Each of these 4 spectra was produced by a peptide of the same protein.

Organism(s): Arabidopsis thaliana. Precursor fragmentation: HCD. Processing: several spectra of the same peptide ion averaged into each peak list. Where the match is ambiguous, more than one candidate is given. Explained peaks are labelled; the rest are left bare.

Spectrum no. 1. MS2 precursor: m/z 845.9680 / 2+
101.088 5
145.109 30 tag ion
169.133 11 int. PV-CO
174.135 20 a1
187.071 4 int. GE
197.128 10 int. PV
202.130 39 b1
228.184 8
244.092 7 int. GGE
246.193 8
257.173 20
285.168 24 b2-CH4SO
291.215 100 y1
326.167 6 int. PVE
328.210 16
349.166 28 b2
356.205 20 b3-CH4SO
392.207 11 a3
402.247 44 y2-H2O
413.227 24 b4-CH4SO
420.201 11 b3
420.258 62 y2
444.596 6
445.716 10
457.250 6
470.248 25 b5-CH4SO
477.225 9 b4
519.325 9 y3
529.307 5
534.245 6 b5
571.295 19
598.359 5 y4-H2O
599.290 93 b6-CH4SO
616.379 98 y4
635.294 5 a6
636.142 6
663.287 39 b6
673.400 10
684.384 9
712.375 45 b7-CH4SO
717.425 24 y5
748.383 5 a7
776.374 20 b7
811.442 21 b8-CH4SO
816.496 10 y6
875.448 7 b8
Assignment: (itraq4)-GM(ox)AGGEIVVTPVEK(itraq4)
Assignment confidence: 0.99

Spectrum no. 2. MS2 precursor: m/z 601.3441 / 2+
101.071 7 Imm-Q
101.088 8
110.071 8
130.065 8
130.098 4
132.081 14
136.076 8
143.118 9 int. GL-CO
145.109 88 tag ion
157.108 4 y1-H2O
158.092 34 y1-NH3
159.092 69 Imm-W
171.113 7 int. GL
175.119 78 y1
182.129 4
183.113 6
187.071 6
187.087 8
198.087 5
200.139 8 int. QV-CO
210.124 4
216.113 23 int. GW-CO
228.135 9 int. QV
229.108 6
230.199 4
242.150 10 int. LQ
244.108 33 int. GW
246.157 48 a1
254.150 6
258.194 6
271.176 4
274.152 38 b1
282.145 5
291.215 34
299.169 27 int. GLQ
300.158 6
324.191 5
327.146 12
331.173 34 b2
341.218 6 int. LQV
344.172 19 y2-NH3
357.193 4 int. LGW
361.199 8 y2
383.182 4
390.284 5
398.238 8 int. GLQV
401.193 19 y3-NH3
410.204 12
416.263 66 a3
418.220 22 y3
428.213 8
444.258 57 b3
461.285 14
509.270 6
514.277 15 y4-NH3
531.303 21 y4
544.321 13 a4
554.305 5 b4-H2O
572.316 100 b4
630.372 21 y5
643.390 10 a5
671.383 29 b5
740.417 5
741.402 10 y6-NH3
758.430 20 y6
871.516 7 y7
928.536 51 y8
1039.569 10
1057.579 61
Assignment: (itraq4)-EGLQVLGWR
Assignment confidence: 0.99

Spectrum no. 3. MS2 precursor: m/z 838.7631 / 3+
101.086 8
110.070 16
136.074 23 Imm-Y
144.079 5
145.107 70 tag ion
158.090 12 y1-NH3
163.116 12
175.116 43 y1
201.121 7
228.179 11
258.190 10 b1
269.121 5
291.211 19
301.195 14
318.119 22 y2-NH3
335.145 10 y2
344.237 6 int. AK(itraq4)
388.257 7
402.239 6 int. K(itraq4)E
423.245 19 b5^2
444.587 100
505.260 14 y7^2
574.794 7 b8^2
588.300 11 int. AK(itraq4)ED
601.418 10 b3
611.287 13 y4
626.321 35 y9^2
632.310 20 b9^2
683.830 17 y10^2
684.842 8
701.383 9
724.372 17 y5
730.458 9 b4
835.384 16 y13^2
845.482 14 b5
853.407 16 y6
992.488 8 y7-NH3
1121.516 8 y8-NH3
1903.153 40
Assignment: (itraq4)-IAK(itraq4)EDSTDDIERELYIC(cam)R
Assignment confidence: 0.99

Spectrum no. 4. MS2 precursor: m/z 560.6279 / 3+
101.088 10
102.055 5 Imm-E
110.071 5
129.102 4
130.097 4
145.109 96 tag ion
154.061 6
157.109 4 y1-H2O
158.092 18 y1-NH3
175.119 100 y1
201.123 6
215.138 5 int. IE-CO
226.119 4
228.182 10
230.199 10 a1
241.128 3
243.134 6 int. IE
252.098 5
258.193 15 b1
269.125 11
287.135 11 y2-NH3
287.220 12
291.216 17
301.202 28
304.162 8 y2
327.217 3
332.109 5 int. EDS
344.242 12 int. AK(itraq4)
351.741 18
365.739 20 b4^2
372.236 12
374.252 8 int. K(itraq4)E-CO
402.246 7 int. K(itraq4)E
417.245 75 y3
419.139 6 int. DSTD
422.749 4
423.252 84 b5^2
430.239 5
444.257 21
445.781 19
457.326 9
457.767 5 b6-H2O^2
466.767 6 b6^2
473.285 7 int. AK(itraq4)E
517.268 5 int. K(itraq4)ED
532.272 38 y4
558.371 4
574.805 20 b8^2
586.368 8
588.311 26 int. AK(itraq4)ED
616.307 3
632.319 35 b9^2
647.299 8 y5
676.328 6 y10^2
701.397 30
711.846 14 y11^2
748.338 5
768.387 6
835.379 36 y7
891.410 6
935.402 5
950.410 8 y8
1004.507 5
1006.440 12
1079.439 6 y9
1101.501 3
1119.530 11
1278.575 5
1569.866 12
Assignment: (itraq4)-IAK(itraq4)EDSTDDIER
Assignment confidence: 0.99

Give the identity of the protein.
Ferredoxin-dependent glutamate synthase 1, chloroplastic/mitochondrial (GLU1, Q9ZNZ7).